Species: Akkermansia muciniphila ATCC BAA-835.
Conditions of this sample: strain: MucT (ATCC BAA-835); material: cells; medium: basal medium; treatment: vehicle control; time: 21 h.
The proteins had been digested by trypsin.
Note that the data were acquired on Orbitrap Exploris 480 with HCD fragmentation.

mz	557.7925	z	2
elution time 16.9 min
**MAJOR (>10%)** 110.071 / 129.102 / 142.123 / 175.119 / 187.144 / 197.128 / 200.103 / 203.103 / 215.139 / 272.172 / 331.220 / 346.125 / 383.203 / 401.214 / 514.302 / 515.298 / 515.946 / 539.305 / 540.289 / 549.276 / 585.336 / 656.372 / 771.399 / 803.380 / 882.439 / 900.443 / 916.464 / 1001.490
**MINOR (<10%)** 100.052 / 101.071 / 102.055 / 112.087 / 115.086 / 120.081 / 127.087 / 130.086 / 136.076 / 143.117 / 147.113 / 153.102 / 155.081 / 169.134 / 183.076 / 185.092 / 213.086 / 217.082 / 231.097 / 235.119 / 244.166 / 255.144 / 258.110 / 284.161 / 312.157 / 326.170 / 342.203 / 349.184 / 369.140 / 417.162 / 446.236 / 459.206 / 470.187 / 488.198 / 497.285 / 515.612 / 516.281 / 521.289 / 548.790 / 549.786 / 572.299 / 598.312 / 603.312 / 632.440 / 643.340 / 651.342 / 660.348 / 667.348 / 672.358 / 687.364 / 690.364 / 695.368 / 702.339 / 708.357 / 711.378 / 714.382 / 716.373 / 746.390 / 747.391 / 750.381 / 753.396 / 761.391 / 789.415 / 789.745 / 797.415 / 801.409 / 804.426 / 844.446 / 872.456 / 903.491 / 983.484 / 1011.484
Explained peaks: 175.119 = y1+ +R; 272.172 = y2+ +P; 401.214 = y3+ +E; 514.302 = y4+ +L; 585.336 = y5+ +A; 656.372 = y6+ +A; 771.399 = y7+ +D; 900.443 = y8+ +E; 1001.490 = y9+ +T; 215.139 = b2+ +IT; 459.206 = b4+ +ED; 255.144 = y2-NH3+; 383.203 = y3-H2O+; 753.396 = y7-H2O+; 882.439 = y8-H2O+; 983.484 = y9-H2O+; 197.128 = b2-H2O+; 326.170 = b3-H2O+; 187.144 = a2+; 548.790 = precursor-H2O++; 549.276 = precursor-NH3++; 203.103 = TE-CO internal; 213.086 = TE-H2O internal; 231.097 = TE internal; 258.110 = DAA internal; 346.125 = TED internal; 417.162 = TEDA internal; 102.055 = immonium E; 112.087 = immonium R-NH3
Matches:
- ITEDAALEPR, 99%
Chemical formula: C47H79N13O18; Monoisotopic mass: 1113.5666 Da; Intensity explained: 56%; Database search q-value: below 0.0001; Species: Akkermansia muciniphila; Measured neutral mass: 1113.570 Da; Order not shown by the fragments: none